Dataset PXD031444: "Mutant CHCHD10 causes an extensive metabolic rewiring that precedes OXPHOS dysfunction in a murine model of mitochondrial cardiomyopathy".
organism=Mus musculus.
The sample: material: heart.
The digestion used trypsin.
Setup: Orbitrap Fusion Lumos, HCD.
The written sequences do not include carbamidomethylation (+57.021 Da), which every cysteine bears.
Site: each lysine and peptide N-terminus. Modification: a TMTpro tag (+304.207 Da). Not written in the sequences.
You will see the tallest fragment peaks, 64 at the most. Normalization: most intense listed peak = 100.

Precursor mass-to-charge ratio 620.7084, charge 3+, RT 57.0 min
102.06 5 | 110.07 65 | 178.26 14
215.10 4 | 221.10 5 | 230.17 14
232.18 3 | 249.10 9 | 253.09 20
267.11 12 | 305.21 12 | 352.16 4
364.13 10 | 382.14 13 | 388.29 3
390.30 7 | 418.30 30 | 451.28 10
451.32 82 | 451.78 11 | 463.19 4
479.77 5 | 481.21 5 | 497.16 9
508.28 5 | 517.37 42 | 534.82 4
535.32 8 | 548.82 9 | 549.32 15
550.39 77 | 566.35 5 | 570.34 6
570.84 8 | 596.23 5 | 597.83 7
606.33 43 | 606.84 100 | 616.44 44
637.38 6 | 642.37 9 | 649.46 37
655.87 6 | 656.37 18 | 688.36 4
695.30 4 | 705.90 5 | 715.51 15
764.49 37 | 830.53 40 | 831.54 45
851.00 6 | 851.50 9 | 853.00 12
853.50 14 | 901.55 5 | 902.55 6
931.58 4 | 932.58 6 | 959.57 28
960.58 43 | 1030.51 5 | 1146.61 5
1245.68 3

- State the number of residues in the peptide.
  It contains 11 residues.

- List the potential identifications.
  LVVVDEHDVVK, 0.99

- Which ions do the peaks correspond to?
  Imm-E = 102.06 | Imm-H = 110.07 | internal-VD = 215.10 | internal-EH-H2O = 249.10 | internal-HD = 253.09 | internal-EH = 267.11 | cleaved tag = 305.21 | internal-HDV = 352.16 | internal-DEH-H2O = 364.13 | internal-DEH = 382.14 | a1 = 390.30 | b1 = 418.30 | y5^2+ = 451.28 | y1 = 451.32 | internal-VDEH = 481.21 | internal-DEHD = 497.16 | b2 = 517.37 | b7^2+ = 548.82 | y2 = 550.39 | b8^2+ = 606.33 | b3 = 616.44 | y3 = 649.46 | b9^2+ = 655.87 | b4 = 715.51 | y4 = 764.49 | b5 = 830.53 | y5 = 901.55 | y5 isotope = 902.55 | a6 = 931.58 | b6 = 959.57

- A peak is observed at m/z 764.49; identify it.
  The peak at m/z 764.49 is assigned to y4, which represents the last 4 residues (DVVK), charge 1+.

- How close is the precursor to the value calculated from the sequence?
  The theoretical value, m/z 620.7077, yields a relative error of +1.1 ppm.